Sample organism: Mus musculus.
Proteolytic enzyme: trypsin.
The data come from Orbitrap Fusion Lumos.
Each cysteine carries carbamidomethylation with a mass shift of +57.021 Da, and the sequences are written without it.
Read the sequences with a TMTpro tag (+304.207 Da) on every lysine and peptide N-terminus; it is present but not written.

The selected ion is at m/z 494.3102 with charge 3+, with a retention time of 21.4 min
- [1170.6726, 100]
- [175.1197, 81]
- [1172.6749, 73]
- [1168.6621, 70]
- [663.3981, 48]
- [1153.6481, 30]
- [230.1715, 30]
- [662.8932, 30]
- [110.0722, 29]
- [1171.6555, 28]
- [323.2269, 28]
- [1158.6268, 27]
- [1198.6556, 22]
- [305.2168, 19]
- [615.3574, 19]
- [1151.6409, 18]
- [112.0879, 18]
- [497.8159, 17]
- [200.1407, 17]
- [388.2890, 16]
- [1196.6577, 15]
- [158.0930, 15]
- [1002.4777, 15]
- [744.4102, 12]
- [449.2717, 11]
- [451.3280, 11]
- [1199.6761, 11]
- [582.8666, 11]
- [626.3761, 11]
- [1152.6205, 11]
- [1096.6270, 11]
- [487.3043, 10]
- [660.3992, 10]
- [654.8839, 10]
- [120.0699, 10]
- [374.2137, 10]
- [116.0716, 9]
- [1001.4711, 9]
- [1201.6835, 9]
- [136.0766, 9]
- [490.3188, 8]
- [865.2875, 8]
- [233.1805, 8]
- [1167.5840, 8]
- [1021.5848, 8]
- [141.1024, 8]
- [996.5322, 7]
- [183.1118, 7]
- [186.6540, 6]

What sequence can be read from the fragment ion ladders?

Precursor: m/z 494.3102; charge: 3+; neutral mass: 1479.909 Da.

Reading from the C-terminal end, the y series starts at water plus a proton (19.018):
y1 175.1197: +156.1019 = R
y(n) 374.2137: +199.0940 = possibly A + Q (order not shown)
y(n) 487.3043: +113.0906 = L/I
y(n) 615.3574: +128.0531 = Q
y(n) 744.4102: +129.0528 = E
Between the last y ion and the whole peptide (MH+): 736.51 = K(+304.21) with the terminal +304.21

Partial sequence: KEQL[199.0940 Da]R. Each L may be isoleucine.

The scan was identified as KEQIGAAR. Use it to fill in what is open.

GAA weighs 199.096, for the gap of 199.0940.
The peptide's calculated mass is 1479.902 Da.

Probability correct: 0.99
Peak identities:
175.1197,y1+
374.2137,y4+
487.3043,y5+
615.3574,y6+
744.4102,y7+
497.8159,b3++
582.8666,b5++
158.0930,y1-NH3+
112.0879,immonium R-NH3
305.2168,intact tag